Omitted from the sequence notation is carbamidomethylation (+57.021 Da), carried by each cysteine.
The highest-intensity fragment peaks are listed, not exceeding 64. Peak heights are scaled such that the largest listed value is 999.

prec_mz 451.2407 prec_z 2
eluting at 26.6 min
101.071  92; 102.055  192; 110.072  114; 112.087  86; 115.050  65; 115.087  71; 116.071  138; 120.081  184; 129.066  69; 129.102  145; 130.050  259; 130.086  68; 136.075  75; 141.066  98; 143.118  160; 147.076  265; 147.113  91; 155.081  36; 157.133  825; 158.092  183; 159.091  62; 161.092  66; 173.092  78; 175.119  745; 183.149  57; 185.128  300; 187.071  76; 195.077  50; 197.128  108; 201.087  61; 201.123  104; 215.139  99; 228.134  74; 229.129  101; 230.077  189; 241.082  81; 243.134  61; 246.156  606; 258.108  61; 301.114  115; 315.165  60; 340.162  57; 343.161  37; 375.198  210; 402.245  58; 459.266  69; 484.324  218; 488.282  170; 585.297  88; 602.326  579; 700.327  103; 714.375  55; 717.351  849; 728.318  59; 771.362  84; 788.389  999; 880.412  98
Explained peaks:
m/z 175.119: y1 +R
m/z 246.156: y2 +A
m/z 375.198: y3 +E
m/z 488.282: y4 +L
m/z 602.326: y5 +N
m/z 717.351: y6 +D
m/z 788.389: y7 +A
m/z 185.128: b2 +IA
m/z 158.092: y1-NH3
m/z 229.129: y2-NH3
m/z 585.297: y5-NH3
m/z 700.327: y6-NH3
m/z 771.362: y7-NH3
m/z 157.133: a2
m/z 173.092: internal EA-CO
m/z 187.071: internal AD
m/z 201.087: internal EA
m/z 215.139: internal LE-CO
m/z 228.134: internal NL
m/z 230.077: internal DN
m/z 243.134: internal LE
m/z 301.114: internal ADN
m/z 343.161: internal DNL
m/z 102.055: Imm-E
m/z 112.087: Imm-R-NH3
Suggested sequence: IADNLEAR
Confidence in the match: 99%
Other possibilities: none close
PTMs: none
Calculated mass: 900.4665 Da
Error: +0.4 ppm
Backbone bonds with an ion: 7 of 7
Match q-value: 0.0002
Source protein: Large-conductance mechanosensitive channel (mscL, Q31LP8)
Position in protein: 126-133
Neutral mass: 900.467 Da
Stretches of unproven order: none

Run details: The sample was prepared from Synechococcus elongatus PCC 7942 = FACHB-805. Conditions of this sample: strain: PCC 7942; material: isolated thylakoid membranes; genotype: wild type; medium: BG11; treatment: growth light (40 µmol photons m-2 s-1); time: 14 days. For digestion, trypsin was used. What were the spectra measured on? Q Exactive.